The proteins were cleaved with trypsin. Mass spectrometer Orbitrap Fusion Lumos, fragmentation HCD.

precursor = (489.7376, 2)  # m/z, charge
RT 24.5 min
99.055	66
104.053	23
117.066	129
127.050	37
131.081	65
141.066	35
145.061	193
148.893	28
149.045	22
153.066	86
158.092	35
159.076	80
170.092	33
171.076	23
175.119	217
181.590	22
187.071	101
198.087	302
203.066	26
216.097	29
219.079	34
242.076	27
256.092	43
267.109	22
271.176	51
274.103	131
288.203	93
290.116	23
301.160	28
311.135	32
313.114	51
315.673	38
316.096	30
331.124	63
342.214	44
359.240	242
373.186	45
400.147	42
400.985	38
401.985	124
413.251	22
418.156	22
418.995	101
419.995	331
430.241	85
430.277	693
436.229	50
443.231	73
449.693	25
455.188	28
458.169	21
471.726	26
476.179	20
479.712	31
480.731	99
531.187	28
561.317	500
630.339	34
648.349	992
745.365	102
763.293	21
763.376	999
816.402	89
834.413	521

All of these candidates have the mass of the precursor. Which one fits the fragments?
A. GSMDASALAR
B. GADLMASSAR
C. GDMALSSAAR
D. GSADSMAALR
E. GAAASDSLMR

Chosen: D (GSADSMAALR). b and y ions matched: 5 for A, 1 for B, 1 for C, 12 for D and 1 for E.

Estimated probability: 0.99
Peak labels: y1 = 175.119, y2 = 288.203, y3 = 359.240, y4 = 430.277, y5 = 561.317, y6 = 648.349, y7 = 763.376, y8 = 834.413, b2 = 145.061, b3 = 216.097, b4 = 331.124, b5 = 418.156, y1-NH3 = 158.092, y2-NH3 = 271.176, y3-NH3 = 342.214, y4-NH3 = 413.251, y6-H2O = 630.339, y6-H2O²⁺ = 315.673, y7-H2O = 745.365, y7-H2O²⁺ = 373.186, y8-H2O = 816.402, b2-H2O = 127.050, b3-H2O = 198.087, b4-H2O = 313.114, b5-H2O = 400.147, b6-H2O = 531.187, a2 = 117.066, parent-H2O²⁺ = 480.731, int. SA-CO = 131.081, int. SA-H2O = 141.066, int. SA = 159.076, int. AD = 187.071, int. DS = 203.066, int. SM = 219.079, int. SAD-H2O = 256.092, int. SAD = 274.103, int. SMA = 290.116, M immonium = 104.053